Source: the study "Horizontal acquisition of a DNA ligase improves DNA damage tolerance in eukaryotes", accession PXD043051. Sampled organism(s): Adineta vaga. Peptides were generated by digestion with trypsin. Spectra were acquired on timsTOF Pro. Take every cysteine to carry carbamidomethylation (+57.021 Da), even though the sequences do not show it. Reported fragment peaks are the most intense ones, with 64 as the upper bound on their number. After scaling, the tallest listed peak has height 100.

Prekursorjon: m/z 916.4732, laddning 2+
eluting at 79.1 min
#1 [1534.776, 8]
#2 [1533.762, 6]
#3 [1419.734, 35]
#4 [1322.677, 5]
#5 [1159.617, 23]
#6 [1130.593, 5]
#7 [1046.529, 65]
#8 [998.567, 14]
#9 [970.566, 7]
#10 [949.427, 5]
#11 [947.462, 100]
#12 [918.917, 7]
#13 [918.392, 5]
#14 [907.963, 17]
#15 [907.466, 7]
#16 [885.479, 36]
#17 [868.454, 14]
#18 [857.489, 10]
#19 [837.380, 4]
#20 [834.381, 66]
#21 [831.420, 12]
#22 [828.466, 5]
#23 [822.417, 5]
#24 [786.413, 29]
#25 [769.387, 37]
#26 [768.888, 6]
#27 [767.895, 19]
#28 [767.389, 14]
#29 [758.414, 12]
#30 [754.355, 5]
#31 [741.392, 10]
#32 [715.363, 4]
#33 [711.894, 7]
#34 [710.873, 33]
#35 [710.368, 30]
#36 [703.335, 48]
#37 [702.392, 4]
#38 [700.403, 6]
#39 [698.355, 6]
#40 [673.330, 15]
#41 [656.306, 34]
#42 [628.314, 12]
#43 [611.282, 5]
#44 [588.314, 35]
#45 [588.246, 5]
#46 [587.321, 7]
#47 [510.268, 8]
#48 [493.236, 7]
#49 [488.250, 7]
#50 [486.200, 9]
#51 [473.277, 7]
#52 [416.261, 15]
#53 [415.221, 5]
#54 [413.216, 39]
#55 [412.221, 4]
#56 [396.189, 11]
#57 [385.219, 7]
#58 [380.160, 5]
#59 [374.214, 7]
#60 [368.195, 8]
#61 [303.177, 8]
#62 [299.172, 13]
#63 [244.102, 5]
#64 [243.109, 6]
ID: GLQNPYLVLMDGDIQR
Estimated confidence: confident, 99%
Molecular formula: C80H130N22O25S | Calculated monoisotopic mass: 1830.9298 Da | Explained intensity: 85% | Backbone bonds with an ion: 12 of 15 | Protein: Ig-like domain-containing protein (EDS130_LOCUS21841, A0A813P7H8) | Order not fixed by the main ion series: G1-L2, G12-D13, Q15-R16
Fragment annotation: QN internal 243.11, b3 299.17, y2 303.18, a4 385.22, b4-NH3 396.19, b4 413.22, y3 416.26, PYLV internal 473.28, NPYL internal 488.25, b5-NH3 493.24, b5 510.27, y5 588.31, b6-NH3 656.31, b6 673.33, y6 703.34, y12^2+ 710.37, y12^2+ isotope 710.87, a7 758.41, y13^2+ 767.39, y13^2+ isotope 767.90, b7-NH3 769.39, b7 786.41, y14-H2O^2+ 822.42, y14^2+ 831.42, y7 834.38, a8 857.49, b8-NH3 868.45, b8 885.48, parent-H2O^2+ 907.47, parent-NH3^2+ 907.96, y8 947.46, a9 970.57, b9 998.57, y9 1046.53, y10 1159.62, y11 1322.68, y12 1419.73, y13 1533.76, y13 isotope 1534.78